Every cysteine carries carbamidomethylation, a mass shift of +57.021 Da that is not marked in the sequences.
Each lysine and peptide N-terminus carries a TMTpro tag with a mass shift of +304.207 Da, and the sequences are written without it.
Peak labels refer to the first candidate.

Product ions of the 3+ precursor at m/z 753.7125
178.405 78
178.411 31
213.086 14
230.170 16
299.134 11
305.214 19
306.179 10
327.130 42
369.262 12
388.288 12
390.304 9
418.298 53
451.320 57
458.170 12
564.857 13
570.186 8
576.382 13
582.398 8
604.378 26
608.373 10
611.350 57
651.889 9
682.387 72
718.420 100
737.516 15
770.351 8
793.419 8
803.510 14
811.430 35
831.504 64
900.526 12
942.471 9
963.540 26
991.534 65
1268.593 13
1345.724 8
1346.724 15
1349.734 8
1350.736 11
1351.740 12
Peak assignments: int. PD = 213.086 | whole tag = 305.214 | y2++ = 306.179 | int. PDN = 327.130 | a1 = 390.304 | b1 = 418.298 | y1 = 451.320 | int. PDNM = 458.170 | a2 = 576.382 | b2 = 604.378 | y2 = 611.350 | y3 = 682.387 | b3 = 718.420 | y4-H2O = 793.419 | a4 = 803.510 | y4 = 811.430 | b4 = 831.504 | y5 = 942.471 | a5 = 963.540 | b5 = 991.534 | y8 = 1268.593
Sequence: LWNLCPDNMEACK - very strong
Mods: only the fixed ones
Intensity explained: 71%
From protein: THO complex subunit 1 (THOC1, Q96FV9)
Location: 441-453
Taxon: Homo sapiens
Observed mass: 2258.116 Da
Order not fixed by the main ion series: P6-N8

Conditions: Sample origin: Homo sapiens. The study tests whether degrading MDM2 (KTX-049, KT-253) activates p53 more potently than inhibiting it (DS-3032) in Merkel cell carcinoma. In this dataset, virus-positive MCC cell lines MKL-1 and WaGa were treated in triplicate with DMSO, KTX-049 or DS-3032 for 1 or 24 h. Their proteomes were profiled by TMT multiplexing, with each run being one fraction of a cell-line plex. enzyme=trypsin. The instrument in this experiment was Orbitrap Fusion Lumos; ions were fragmented by HCD.